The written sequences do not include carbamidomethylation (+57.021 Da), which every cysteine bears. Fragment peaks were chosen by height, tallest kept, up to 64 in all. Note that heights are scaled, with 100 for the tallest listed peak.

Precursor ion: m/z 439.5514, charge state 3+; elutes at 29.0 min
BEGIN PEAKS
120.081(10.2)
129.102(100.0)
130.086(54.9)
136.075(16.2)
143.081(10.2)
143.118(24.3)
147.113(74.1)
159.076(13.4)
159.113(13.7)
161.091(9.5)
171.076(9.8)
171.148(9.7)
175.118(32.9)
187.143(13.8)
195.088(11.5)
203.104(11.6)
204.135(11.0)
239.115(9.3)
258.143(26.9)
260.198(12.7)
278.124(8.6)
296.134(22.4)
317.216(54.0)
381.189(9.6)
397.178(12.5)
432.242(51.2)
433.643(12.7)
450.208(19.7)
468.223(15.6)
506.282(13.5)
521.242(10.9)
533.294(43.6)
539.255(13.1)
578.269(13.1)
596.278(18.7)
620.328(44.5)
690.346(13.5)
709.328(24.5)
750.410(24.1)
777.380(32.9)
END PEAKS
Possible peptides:
* TGHTAAGTSTN[Deamidated]GLK [99%]
Modified residues: deamidation on N11 | Calculated mass: 1315.6368 Da | Mass error: -3.4 ppm | Bonds covered: 12 of 13 | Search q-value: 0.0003 | Protein: N(4)-(Beta-N-acetylglucosaminyl)-L-asparaginase (Aga, P30919) | Residues: 214-227
Peak labels: 129.102: y1-H2O+, 130.086: y1-NH3+, 143.081: internal AA, 147.113: y1+, 159.076: b2+, 159.113: y3++, 195.088: internal GH, 239.115: internal HT, 258.143: y5-H2O++, 260.198: y2+, 278.124: b3-H2O+, 296.134: b3+, 317.216: y3+, 381.189: y8-NH3++, 397.178: b4+, 432.242: y4+, 450.208: b5-H2O+, 468.223: b5+, 521.242: b6-H2O+, 533.294: y5+, 539.255: b6+, 578.269: b7-H2O+, 596.278: b7+, 620.328: y6+

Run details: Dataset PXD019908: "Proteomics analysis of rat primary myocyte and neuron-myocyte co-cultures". The origin of the sample is Rattus norvegicus. The digestion used trypsin. Recorded on Q Exactive.